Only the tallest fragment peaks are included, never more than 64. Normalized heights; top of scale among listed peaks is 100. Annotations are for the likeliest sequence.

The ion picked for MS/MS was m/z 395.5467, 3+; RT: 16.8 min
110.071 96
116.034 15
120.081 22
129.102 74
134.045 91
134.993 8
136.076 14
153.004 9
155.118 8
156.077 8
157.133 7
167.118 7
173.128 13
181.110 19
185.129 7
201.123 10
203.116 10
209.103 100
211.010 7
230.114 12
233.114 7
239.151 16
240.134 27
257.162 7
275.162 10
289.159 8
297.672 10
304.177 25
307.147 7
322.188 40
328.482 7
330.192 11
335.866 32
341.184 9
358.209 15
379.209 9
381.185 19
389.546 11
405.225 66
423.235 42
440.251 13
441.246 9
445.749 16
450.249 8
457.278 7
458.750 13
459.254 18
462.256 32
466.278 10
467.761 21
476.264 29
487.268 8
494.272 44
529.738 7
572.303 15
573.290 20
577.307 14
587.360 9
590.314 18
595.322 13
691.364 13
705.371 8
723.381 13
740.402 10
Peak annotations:
ion	m/z
y1	134.045
y2	233.114
y4	462.256
y5	590.314
y6	691.364
b2	209.103
b3	322.188
b4	423.235
b5	494.272
b6	595.322
b7	723.381
y1-H2O	116.034
y5-H2O	572.303
y5-NH3	573.290
b3-H2O	304.177
b4-H2O	405.225
b4-H2O^2+	203.116
b5-H2O	476.264
b6-H2O	577.307
b6-H2O^2+	289.159
b7-H2O	705.371
b9-H2O^2+	467.761
a2	181.110
a5	466.278
precursor-H2O^3+	389.546
internal-AI-CO	157.133
internal-TV-CO	173.128
internal-AI	185.129
internal-TV	201.123
internal-TQ	230.114
internal-QK	257.162
internal-TQK	358.209
internal-QKTV	457.278
internal-TQKT	459.254
H immonium	110.071
Sequence: HAITATQKTVD
Reliability: very high
Mods: none
Chemical formula: C50H85N15O18
Calculated mass: 1183.6197 Da
Mass error: -1.2 ppm
Bond coverage: 8 of 10
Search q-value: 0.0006
Neutral mass: 1183.618 Da

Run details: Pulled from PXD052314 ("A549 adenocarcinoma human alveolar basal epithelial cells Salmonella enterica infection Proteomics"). The study's record names Escherichia coli and Homo sapiens. The analysis was done without digesting the sample with a protease. How were the spectra acquired? On Orbitrap Exploris 480, using HCD.